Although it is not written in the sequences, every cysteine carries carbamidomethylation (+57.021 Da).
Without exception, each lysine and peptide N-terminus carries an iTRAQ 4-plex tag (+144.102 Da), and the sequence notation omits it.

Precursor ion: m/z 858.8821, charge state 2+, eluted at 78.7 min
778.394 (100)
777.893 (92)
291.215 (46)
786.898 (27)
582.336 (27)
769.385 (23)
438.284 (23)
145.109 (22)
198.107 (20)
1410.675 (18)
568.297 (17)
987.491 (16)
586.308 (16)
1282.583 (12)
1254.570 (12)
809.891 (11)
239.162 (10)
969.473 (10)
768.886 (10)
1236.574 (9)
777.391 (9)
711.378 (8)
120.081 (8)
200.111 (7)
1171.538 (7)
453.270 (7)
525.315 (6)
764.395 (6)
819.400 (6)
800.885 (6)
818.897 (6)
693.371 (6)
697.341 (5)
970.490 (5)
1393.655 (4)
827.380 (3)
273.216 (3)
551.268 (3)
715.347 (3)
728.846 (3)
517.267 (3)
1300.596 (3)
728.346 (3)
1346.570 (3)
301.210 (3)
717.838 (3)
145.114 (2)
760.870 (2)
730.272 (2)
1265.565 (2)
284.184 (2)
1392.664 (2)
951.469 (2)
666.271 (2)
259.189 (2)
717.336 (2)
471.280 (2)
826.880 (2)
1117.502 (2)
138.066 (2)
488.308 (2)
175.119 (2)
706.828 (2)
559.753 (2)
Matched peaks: 291.215 [y1 +K]; 438.284 [y2 +F]; 525.315 [y3 +S]; 582.336 [y4 +G]; 711.378 [y5 +E]; 987.491 [y7 +EF]; 301.210 [b1 +R]; 730.272 [b4 +M[Oxidation]S[Phospho]D]; 693.371 [y5-H2O]; 969.473 [y7-H2O]; 1171.538 [y9-H3PO4]; 517.267 [b3-H3PO4]; 666.271 [b4-CH4SO]; 273.216 [a1]; 809.891 [precursor-H3PO4++]; 826.880 [precursor-CH4SO++]; 120.081 [Imm-F]; 145.109 [whole tag]; 827.380 [precursor-CH4SO++ 13C]
Peptide call: RM[Oxidation]S[Phospho]DEFEGSFK
Certainty: very high
Molecular formula: C65[13C]6H110N17[15N]2O26PS
Theoretical neutral mass: 1715.7470 Da
Precursor error: +1.6 ppm
Matched intensity: 30%
Backbone bonds with an ion: 7 of 10
From protein: Bcl2-associated agonist of cell death (Bad, Q61337)
Protein positions: 153-163

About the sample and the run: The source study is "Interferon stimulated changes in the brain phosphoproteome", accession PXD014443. Organism: Mus musculus. The sample: material: primary astrocytes; extract: singly phosphorylated peptides; fraction: 2. The proteins had been digested by trypsin. Analysis was carried out on Q Exactive.